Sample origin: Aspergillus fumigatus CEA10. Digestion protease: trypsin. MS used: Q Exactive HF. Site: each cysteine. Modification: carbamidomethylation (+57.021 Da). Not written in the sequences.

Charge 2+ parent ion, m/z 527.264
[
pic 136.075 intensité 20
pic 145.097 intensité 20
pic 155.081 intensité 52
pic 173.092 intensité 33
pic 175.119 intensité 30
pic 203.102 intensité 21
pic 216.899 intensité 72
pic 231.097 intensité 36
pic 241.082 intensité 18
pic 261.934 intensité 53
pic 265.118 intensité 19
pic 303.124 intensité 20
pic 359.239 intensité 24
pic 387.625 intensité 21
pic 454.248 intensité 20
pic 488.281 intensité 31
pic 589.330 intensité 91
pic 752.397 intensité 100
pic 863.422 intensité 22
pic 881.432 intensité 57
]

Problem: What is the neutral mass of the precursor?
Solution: Neutral mass = 2 × (m/z − 1.00728) = 1052.513 Da.

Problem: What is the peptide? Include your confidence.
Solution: ATEYTELAR, 0.99

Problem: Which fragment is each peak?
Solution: 136.08: imm Y | 145.10: a2 | 155.08: b2-18 | 173.09: b2 | 175.12: y1 | 203.10: int TE-28 | 231.10: int TE | 265.12: int YT | 359.24: y3 | 488.28: y4 | 589.33: y5 | 752.40: y6 | 863.42: y7-18 | 881.43: y7

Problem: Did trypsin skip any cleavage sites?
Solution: It has none.

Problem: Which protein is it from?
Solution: Uncharacterized protein (KXV57_006215, A0A229W892), residues 749 to 757.

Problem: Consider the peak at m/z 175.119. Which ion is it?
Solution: The ion y1 accounts for m/z 175.119: the last residue (R), charge 1+.